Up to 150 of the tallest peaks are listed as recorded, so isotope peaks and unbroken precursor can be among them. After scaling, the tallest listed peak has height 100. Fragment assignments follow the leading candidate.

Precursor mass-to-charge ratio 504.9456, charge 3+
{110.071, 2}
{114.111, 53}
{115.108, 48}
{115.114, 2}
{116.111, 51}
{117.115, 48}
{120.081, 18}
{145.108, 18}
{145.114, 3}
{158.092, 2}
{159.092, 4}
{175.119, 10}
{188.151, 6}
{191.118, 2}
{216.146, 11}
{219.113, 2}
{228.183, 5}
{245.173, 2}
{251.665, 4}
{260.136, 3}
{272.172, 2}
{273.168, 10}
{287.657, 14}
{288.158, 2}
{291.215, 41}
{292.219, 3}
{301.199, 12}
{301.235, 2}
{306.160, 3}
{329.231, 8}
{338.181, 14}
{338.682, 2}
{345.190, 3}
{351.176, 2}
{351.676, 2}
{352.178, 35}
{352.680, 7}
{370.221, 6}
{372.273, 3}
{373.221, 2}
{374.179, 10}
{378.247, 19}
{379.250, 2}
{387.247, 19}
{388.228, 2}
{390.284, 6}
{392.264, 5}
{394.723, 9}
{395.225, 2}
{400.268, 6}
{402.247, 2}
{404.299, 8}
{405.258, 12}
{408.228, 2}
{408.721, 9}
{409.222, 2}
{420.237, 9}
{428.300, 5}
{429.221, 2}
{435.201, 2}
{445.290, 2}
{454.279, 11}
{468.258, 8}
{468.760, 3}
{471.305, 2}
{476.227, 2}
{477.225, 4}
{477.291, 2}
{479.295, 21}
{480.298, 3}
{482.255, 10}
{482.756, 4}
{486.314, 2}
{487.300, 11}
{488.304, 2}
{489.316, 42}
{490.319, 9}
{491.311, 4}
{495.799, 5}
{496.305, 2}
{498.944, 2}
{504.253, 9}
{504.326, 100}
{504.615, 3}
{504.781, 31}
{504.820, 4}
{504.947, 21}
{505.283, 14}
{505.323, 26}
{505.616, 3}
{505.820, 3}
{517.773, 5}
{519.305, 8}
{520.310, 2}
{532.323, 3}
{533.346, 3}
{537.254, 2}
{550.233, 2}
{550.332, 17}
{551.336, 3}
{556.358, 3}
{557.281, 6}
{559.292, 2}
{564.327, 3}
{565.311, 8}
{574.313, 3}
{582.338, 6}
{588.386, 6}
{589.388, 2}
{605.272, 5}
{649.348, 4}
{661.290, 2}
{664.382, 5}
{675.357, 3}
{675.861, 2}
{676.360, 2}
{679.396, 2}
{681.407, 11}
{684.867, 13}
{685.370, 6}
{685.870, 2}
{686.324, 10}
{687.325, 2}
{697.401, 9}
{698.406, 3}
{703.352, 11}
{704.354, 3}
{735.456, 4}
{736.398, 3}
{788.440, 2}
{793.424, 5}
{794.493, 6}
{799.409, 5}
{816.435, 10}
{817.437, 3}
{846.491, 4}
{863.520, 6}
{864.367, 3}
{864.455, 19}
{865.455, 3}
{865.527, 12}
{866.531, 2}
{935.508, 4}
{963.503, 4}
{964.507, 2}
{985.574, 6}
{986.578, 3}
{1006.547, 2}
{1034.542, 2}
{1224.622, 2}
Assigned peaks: y1 = 291.215, y2 = 378.247, y3 = 479.295, y4 = 550.332, y5 = 697.401, y10 2+ = 649.348, b1 = 216.146, b4 = 574.313, b4 2+ = 287.657, b5 = 703.352, b5 2+ = 352.178, b6 = 816.435, b6 2+ = 408.721, b7 = 963.503, b7 2+ = 482.255, b8 = 1034.542, b8 2+ = 517.773, y4-H2O = 532.323, y5-H2O = 679.396, b4-NH3 = 557.281, b5-NH3 = 686.324, b6-NH3 = 799.409, b9-H2O 2+ = 559.292, a1 = 188.151, a5 = 675.357, a6 = 788.440, a7 = 935.508, a8 = 1006.547, parent-H2O 3+ = 498.944, parent 3+ = 504.947, immonium F = 120.081, cleaved tag = 145.108, reporter = 114.111, reporter = 115.108, reporter = 115.114, reporter = 116.111, reporter = 117.115, b4 2+ isotope = 288.158, y1 isotope = 292.219, b5 2+ isotope = 352.680, y2 isotope = 379.250, b6 2+ isotope = 409.222, y3 isotope = 480.298, b7 2+ isotope = 482.756, parent 3+ isotope = 505.283, parent 3+ 2nd isotope = 505.616, y4 isotope = 551.336, a5 isotope = 676.360, b5-NH3 isotope = 687.325, y5 isotope = 698.406, b5 isotope = 704.354, b6 isotope = 817.437, b7 isotope = 964.507
Putative peptide: [iTRAQ4plex]-ASRDEIFATSK[iTRAQ4plex], confident
Mods: an iTRAQ 4-plex tag on the N-terminus and an iTRAQ 4-plex tag on K11
Elemental formula: C60[13C]6H109N17[15N]2O21
Theoretical neutral mass: 1511.8187 Da
Error: -2.5 ppm
Share of listed intensity explained: 47%
Bond coverage: 8 of 10
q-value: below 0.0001
Source protein: Myosin-11 (Myh11, O08638)
Position in protein: 1666-1676

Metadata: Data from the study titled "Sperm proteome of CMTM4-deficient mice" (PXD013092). organism=Mus musculus. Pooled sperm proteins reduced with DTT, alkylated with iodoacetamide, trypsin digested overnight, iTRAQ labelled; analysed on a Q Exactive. Sample details: material: sperm; itraq mix: Cmtm4 knockout and wild type. The protein sample was treated with trypsin for digestion. Data acquired on Q Exactive.